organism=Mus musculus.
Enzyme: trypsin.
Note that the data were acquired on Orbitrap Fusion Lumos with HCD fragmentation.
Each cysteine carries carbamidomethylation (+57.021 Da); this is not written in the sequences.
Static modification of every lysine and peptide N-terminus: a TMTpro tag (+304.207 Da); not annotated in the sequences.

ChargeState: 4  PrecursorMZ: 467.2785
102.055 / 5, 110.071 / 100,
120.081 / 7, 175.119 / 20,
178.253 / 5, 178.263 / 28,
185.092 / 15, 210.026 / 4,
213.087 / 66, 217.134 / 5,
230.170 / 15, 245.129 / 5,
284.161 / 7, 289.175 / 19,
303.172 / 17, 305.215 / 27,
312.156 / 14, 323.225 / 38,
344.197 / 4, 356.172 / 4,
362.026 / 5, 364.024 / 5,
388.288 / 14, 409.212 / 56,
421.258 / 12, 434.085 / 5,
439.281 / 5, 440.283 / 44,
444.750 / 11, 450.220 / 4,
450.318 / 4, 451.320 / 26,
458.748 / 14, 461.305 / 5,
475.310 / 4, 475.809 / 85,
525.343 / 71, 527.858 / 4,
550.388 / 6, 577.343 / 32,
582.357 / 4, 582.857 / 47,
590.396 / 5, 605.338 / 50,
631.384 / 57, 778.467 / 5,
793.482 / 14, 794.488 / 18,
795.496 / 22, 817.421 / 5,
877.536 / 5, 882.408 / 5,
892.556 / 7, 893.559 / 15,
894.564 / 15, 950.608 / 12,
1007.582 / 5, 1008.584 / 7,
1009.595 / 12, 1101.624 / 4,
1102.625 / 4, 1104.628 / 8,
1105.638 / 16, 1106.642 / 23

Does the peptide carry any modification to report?
Nope.

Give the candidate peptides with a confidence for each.
  YHPDVPFVKR, 99%

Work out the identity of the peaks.
* 110.071 = Imm-H
* 120.081 = Imm-F
* 175.119 = y1
* 185.092 = int PD-CO
* 213.087 = int PD
* 217.134 = int PF-CO
* 245.129 = int PF
* 303.172 = b2^2+
* 305.215 = intact tag
* 312.156 = int PDV
* 344.197 = int VPF
* 409.212 = b4^2+
* 421.258 = y8^3+
* 440.283 = a1
* 458.748 = b5^2+
* 475.809 = y5^2+
* 525.343 = y6^2+
* 577.343 = a2
* 582.857 = y7^2+
* 590.396 = y2-NH3
* 605.338 = b2
* 631.384 = y8^2+
* 817.421 = b4
* 950.608 = y5

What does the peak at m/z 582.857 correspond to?
m/z 582.857, ion y7^2+, the last 7 residues (DVPFVKR), charge 2+.

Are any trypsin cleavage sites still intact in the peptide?
Missed cleavages: 1; C-terminal to K9.

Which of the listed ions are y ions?
y1, y5, y6, y7 and y8.